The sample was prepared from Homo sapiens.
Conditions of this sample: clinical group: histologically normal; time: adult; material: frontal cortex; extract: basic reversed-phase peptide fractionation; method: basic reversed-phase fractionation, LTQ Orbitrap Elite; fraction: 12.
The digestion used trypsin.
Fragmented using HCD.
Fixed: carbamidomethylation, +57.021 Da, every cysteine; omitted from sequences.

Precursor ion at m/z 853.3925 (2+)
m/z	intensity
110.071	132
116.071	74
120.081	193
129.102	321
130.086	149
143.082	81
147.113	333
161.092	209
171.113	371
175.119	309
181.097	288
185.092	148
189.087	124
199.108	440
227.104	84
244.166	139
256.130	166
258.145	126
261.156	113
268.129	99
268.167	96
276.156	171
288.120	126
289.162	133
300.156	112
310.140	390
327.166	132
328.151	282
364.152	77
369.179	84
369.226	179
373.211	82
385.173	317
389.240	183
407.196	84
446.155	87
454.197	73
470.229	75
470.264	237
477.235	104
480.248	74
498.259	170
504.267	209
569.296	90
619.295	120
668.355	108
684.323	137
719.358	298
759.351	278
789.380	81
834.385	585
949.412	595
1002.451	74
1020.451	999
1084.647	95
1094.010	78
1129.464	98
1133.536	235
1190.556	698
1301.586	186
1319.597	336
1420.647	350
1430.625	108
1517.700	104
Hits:
- TSPTEGLADNTN(+0.98)DLEK (confidence 50%)
- TSPTEGLADN(+0.98)TNDLEK (confidence 45%)
The doubt is over which residue is modified.
Protein match: Plasma membrane calcium-transporting ATPase 3 (ATP2B3, Q16720)
Residues: 65-80
Taxon: Homo sapiens
Observed mass: 1704.770 Da
Interpreted peaks (first sequence):
110.071	132	?
116.071	74	?
120.081	193	?
129.102	321	y1-H2O+
130.086	149	y1-NH3+
143.082	81	?
147.113	333	y1+
161.092	209	a2+
171.113	371	int GL
175.119	309	?
181.097	288	int PT-H2O
185.092	148	int SP
189.087	124	b2+
199.108	440	int PT
227.104	84	?
244.166	139	?
256.130	166	?
258.145	126	a3+
261.156	113	?
268.129	99	b3-H2O+
268.167	96	?
276.156	171	y2+
288.120	126	int TEG
289.162	133	?
300.156	112	int EGL
310.140	390	int PTE-H2O
327.166	132	?
328.151	282	int PTE
364.152	77	?
369.179	84	b4-H2O+
369.226	179	?
373.211	82	?
385.173	317	int PTEG
389.240	183	y3+
407.196	84	?
446.155	87	int DNTN(+0.98)
454.197	73	?
470.229	75	?
470.264	237	?
477.235	104	?
480.248	74	?
498.259	170	int PTEGL
504.267	209	y4+
569.296	90	int PTEGLA
619.295	120	y5+
668.355	108	?
684.323	137	?
719.358	298	?
759.351	278	y14++
789.380	81	?
834.385	585	y7+
949.412	595	y8+
1002.451	74	?
1020.451	999	y9+
1084.647	95	?
1094.010	78	?
1129.464	98	?
1133.536	235	y10+
1190.556	698	y11+
1301.586	186	y12-H2O+
1319.597	336	y12+
1420.647	350	y13+
1430.625	108	b14+
1517.700	104	y14+